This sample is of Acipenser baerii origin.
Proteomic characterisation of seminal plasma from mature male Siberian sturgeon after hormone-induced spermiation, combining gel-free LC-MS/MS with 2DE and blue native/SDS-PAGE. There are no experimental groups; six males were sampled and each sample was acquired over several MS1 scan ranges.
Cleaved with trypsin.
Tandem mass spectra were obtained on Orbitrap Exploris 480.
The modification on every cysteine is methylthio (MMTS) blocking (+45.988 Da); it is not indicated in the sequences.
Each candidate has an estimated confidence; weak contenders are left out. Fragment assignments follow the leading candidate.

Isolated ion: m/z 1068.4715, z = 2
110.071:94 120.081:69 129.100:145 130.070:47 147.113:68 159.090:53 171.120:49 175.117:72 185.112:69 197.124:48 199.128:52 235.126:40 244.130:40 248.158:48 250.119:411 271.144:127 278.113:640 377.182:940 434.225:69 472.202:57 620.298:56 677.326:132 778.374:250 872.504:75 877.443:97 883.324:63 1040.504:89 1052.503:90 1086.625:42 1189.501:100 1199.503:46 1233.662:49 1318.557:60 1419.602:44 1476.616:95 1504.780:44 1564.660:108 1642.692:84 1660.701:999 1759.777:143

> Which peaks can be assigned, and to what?
y1 +K = 147.113; y2 +T = 248.158; y4 +GE = 434.225; y5 +W = 620.298; y6 +G = 677.326; y7 +T = 778.374; y8 +V = 877.443; y9 +Y = 1040.504; y10 +C = 1189.501; y11 +E = 1318.557; y12 +T = 1419.602; y13 +G = 1476.616; y15 +PS = 1660.701; b2 +NY = 278.113; b3 +V = 377.182; y15-H2O = 1642.692; a2 = 250.119; int(PSGTE) = 472.202; Imm-W = 159.090

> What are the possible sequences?
NYVVPSGTECYVTGWGETK
Est. probability: 99%

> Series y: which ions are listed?
y1, y2, y4, y5, y6, y7, y8, y9, y10, y11, y12, y13 and y15.

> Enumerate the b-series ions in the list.
b2 and b3.

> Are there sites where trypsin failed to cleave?
No missed sites.

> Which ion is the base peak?
The annotation at m/z 1660.701 is y15, which stands for the last 15 residues (PSGTECYVTGWGETK), charge 1+.